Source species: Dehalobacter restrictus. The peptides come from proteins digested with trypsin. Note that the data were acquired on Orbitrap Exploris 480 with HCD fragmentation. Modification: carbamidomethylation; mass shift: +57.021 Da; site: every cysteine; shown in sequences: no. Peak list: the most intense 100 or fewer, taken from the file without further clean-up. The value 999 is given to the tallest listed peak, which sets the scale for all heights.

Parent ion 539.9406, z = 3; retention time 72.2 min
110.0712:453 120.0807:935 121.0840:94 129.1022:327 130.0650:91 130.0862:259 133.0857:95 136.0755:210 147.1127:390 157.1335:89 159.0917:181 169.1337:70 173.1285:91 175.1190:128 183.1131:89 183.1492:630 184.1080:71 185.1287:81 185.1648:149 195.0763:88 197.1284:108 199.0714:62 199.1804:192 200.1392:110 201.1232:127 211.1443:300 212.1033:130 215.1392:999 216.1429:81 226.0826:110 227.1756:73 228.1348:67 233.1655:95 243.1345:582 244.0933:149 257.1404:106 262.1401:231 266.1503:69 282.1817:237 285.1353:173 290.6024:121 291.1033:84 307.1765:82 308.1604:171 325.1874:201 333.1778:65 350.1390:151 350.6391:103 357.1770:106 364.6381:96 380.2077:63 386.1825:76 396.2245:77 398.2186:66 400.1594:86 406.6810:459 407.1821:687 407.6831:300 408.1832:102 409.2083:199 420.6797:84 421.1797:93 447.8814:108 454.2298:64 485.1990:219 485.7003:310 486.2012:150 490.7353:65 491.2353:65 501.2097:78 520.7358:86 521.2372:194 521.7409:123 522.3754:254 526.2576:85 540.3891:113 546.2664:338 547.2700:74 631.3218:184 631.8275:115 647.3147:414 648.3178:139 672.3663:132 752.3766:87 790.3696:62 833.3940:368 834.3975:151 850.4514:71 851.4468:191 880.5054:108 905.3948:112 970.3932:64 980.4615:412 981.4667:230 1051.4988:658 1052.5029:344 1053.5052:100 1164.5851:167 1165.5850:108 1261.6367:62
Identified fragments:
147.1127  y1 +K
262.1401  y2 +D
409.2083  y3 +F
546.2664  y4 +H
647.3147  y5 +T
833.3940  y6 +W
980.4615  y7 +F
490.7353  y7²⁺
1051.4988  y8 +A
526.2576  y8²⁺
1164.5851  y9 +L
1261.6367  y10 +P
631.3218  y10²⁺
243.1345  b2 +LE
357.1770  b3 +N
454.2298  b4 +P
129.1022  y1-H2O
130.0862  y1-NH3
215.1392  a2
157.1335  internal-LA-CO
183.1492  internal-PL-CO
184.1080  internal-NP-CO
185.1287  internal-LA
211.1443  internal-PL
212.1033  internal-NP
226.0826  internal-EN-H2O
244.0933  internal-EN
257.1404  internal-HF-CO
282.1817  internal-PLA
285.1353  internal-HF
325.1874  internal-NPL
386.1825  internal-THF
396.2245  internal-NPLA
400.1594  internal-HFD
501.2097  internal-THFD
110.0712  imm. H
120.0807  imm. F
159.0917  imm. W
121.0840  imm. F isotope
216.1429  a2 isotope
491.2353  y7²⁺ isotope
547.2700  y4 isotope
631.8275  y10²⁺ isotope
648.3178  y5 isotope
834.3975  y6 isotope
981.4667  y7 isotope
1052.5029  y8 isotope
1053.5052  y8 2nd isotope
1165.5850  y9 isotope
Sequence: LENPLAFWTHFDK
Confidence in the match: 99%
Modifications: none
Formula: C78H108N18O20
Theoretical neutral mass: 1616.7987 Da
Error: +0.8 ppm
Protein: isochorismate synthase (GQ588_09785, A0A857DK73)
Species: Dehalobacter restrictus
Stretches of unproven order: L1-E2